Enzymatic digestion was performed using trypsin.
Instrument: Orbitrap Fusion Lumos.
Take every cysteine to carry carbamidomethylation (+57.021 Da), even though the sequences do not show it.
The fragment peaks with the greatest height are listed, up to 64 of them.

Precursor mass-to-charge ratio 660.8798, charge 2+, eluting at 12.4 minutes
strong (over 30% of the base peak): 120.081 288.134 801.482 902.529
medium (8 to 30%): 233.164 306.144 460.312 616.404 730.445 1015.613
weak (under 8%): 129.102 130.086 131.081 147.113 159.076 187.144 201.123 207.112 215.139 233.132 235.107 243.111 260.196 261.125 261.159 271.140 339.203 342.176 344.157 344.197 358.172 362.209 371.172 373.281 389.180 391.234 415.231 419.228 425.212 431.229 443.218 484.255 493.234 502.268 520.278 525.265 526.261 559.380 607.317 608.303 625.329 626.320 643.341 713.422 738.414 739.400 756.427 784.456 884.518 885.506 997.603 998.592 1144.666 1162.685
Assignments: y1 (147.113), y2 (260.196), y3 (373.281), y4 (460.312), y5 (559.380), y6 (616.404), y7 (730.445), y8 (801.482), y9 (902.529), y10 (1015.613), y11 (1162.685), b2 (159.076), b3 (306.144), b4 (419.228), b5 (520.278), y1-H2O (129.102), y1-NH3 (130.086), y7-NH3 (713.422), y8-NH3 (784.456), y9-H2O (884.518), y9-NH3 (885.506), y10-H2O (997.603), y10-NH3 (998.592), y11-H2O (1144.666), b3-H2O (288.134), b5-H2O (502.268), a2 (131.081), a4 (391.234), internal-IT-CO (187.144), internal-SL (201.123), internal-SF-CO (207.112), internal-IT (215.139), internal-FI-CO (233.164), internal-SF (235.107), internal-ANG (243.111), internal-FI (261.159), internal-NGV (271.140), internal-ANGV (342.176), internal-TANG (344.157), internal-FIT-H2O (344.197), internal-NGVS (358.172), internal-FIT (362.209), imm(F) (120.081)
Likeliest peptide: ASFITANGVSLLK - high
Mods: none; Chemical formula: C60H101N15O18; Precursor mass error: +0.1 ppm; Explained intensity: 91%; Observed mass: 1319.745 Da